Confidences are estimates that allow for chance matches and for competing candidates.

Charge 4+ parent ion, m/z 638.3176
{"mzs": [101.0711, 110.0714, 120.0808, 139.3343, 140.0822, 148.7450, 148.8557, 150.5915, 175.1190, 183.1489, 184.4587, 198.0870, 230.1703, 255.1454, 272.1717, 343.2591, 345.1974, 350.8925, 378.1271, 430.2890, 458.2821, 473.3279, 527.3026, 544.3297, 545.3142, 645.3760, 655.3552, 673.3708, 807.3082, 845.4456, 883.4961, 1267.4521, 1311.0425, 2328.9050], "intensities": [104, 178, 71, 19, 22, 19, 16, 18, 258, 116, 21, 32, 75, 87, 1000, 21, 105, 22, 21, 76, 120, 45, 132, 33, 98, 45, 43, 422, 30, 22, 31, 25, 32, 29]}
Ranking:
1. [TMT6plex]-DISQPLQNSFIHTGHGDSDPR (90%)
Mods: a TMT 6/10/11-plex tag on the N-terminus | Chemical formula: C106[13C]4H169N32[15N]O37 | Calculated monoisotopic mass: 2549.2462 Da | Share of listed intensity explained: 83% | Bonds covered: 6 of 20 | Source protein: Activated CDC42 kinase 1 (TNK2, Q07912) | Residues: 453-473 | Observed mass: 2549.241 Da | Termini: one end was not made by the enzyme
Fragment assignments: 101.0711 immonium Q | 110.0714 immonium H | 120.0808 immonium F | 175.1190 y1 | 230.1703 cleaved tag | 255.1454 y2-NH3 | 272.1717 y2 | 345.1974 b1 | 430.2890 a2 | 458.2821 b2 | 527.3026 b3-H2O | 545.3142 b3 | 645.3760 a4 | 655.3552 b4-H2O | 673.3708 b4

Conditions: The sample comes from Homo sapiens. Sample conditions: material: lysate mix of HEK293, K-562, HepG2 cells and placenta; method: kinobeads pull-down, TMT labelled. Digestion of the proteins employed trypsin.